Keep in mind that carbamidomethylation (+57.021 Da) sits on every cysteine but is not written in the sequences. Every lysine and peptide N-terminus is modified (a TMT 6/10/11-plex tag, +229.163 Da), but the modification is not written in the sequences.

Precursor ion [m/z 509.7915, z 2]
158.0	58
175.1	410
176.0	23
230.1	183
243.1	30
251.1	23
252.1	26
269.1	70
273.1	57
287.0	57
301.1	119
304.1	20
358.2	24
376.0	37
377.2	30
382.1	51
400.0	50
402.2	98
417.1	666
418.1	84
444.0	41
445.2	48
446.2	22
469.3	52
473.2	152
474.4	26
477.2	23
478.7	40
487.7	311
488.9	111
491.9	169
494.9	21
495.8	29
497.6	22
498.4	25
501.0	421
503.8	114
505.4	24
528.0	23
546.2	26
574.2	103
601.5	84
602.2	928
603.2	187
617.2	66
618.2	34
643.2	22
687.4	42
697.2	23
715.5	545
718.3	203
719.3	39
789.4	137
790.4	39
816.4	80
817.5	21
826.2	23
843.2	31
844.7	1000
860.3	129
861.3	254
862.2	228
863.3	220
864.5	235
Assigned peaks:
175.1 → y1 +R
304.1 → y2 +E
417.1 → y3 +L
546.2 → y4 +E
617.2 → y5 +A
718.3 → y6 +T
301.1 → b1 +A
402.2 → b2 +T
473.2 → b3 +A
602.2 → b4 +E
715.5 → b5 +L
158.0 → y1-NH3
287.0 → y2-NH3
400.0 → y3-NH3
273.1 → a1
445.2 → a3
687.4 → a5
816.4 → a6
501.0 → precursor-H2O^2
418.1 → y3 iso1
603.2 → b4 iso1
618.2 → y5 iso1
719.3 → y6 iso1
Suggested sequence: ATAELER
Probability: 99%
PTMs: only the fixed ones; Formula: C40[13C]4H76N11[15N]O15; Precursor error: +2.6 ppm; Explained intensity: 52%; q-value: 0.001; Neutral mass: 1017.568 Da; Order not shown by the fragments: none

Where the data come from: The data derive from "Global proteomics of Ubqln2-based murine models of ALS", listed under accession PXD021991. The study's record names Homo sapiens and Mus musculus. Conditions of this sample: material: hippocampus; tmt channels: Ubqln2 knockout and wild type littermates mixed; method: TMT10-plex SPS-MS3, Orbitrap Fusion; fraction: 6. Cleaved with trypsin. Tandem mass spectra were obtained by CID. Fragment tolerance: 0.5 m/z.